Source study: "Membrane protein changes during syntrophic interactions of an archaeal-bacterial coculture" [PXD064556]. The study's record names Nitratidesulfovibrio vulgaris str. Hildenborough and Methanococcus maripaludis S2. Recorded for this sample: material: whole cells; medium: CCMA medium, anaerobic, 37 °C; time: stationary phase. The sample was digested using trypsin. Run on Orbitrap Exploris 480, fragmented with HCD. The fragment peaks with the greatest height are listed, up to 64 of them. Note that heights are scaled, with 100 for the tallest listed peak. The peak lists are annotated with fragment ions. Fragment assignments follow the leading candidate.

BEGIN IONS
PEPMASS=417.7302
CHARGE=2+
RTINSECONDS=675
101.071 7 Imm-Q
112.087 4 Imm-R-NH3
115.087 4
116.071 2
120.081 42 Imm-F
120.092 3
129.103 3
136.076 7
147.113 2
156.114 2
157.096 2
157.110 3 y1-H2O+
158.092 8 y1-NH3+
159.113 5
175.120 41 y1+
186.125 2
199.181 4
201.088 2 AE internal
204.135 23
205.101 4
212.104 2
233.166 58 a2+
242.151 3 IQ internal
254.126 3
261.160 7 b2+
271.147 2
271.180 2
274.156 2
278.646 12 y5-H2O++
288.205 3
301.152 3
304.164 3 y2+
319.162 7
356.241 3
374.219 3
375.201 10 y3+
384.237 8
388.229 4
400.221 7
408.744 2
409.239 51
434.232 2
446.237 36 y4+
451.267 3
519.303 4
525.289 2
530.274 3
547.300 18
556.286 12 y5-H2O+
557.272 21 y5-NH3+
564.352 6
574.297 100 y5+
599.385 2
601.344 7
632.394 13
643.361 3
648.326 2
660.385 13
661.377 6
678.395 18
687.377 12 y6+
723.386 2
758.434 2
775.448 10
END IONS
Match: FIQAAER (0.99)
Mods: none; Theoretical neutral mass: 833.4396 Da; Matched intensity: 58%; Protein match: Acetyl-coenzyme A carboxylase carboxyl transferase subunits beta/alpha (DVU_2225, Q729X2); Protein positions: 607-613